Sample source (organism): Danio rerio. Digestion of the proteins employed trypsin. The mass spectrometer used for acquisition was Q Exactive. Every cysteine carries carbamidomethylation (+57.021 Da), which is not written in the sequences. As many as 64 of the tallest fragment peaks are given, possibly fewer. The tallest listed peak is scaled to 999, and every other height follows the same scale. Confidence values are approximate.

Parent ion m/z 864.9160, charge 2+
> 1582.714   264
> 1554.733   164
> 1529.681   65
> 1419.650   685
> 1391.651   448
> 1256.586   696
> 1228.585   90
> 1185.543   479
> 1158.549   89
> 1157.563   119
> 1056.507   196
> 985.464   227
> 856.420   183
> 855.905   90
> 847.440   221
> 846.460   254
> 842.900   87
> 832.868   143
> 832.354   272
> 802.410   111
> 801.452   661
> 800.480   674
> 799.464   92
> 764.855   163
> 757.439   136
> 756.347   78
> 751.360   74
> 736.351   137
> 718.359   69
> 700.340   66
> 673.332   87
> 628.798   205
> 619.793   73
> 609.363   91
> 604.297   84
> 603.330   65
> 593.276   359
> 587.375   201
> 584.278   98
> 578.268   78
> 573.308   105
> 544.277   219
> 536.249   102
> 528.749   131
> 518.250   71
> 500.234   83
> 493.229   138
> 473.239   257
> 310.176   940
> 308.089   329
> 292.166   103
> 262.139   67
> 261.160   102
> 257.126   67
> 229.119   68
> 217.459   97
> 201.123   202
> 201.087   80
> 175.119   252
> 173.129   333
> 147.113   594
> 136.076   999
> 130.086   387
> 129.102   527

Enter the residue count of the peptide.
The peptide has 14 residues.

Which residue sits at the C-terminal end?
It is lysine (K).

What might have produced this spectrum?
TVQQNREEAEAYYK
Estimated confidence: firm, 99%
Close rivals: none close

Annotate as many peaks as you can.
{"y1-H2O": 129.102, "y1-NH3": 130.086, "Imm-Y": 136.076, "y1": 147.113, "a2": 173.129, "internal-EA": 201.087, "b2": 201.123, "internal-QQ": 257.126, "y2-H2O": 292.166, "y2": 310.176, "y3": 473.239, "y4": 544.277, "b10-H2O^2": 584.278, "b10^2": 593.276, "b11-H2O^2": 619.793, "b11^2": 628.798, "y12-NH3^2": 756.347, "y12^2": 764.855, "parent-H2O^2": 855.905, "b7": 856.420, "b8": 985.464, "b9": 1056.507, "y9": 1158.549, "b10": 1185.543, "a11": 1228.585, "b11": 1256.586, "a12": 1391.651, "b12": 1419.650, "b13": 1582.714}